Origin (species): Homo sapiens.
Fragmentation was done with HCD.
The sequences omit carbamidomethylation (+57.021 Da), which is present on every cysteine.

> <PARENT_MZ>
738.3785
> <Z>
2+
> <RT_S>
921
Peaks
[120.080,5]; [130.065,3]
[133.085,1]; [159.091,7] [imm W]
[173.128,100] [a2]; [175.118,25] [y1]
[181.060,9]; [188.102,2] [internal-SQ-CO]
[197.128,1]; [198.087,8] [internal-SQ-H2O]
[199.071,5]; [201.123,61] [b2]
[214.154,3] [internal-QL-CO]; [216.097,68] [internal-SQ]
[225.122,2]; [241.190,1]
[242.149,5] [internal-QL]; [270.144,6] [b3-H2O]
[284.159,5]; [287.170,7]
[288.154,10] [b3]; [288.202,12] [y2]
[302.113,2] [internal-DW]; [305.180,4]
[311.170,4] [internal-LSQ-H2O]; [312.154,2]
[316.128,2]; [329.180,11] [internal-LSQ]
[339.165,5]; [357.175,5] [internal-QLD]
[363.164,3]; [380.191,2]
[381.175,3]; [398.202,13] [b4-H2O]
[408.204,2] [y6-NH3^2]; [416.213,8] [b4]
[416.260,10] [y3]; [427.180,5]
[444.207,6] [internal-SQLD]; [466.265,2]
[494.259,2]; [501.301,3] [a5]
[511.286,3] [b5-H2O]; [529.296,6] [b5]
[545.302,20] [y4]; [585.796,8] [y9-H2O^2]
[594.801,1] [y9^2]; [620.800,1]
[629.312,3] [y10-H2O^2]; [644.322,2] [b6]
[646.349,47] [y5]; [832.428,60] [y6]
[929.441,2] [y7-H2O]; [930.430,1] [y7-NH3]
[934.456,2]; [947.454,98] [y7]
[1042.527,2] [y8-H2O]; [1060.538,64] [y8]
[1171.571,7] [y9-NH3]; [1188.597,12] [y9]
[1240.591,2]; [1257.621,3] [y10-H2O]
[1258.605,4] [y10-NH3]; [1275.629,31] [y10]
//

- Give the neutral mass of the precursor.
  With 1.00728 as the proton mass, (m/z − 1.00728) × 2 = 1474.742 Da.

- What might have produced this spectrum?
  SLSQLDWTEQIR, near certain, 99%

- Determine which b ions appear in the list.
  b2, b3, b4, b5 and b6.

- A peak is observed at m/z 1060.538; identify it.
  At m/z 1060.538 the ion is y8, which denotes the last 8 residues (LDWTEQIR), charge 1+.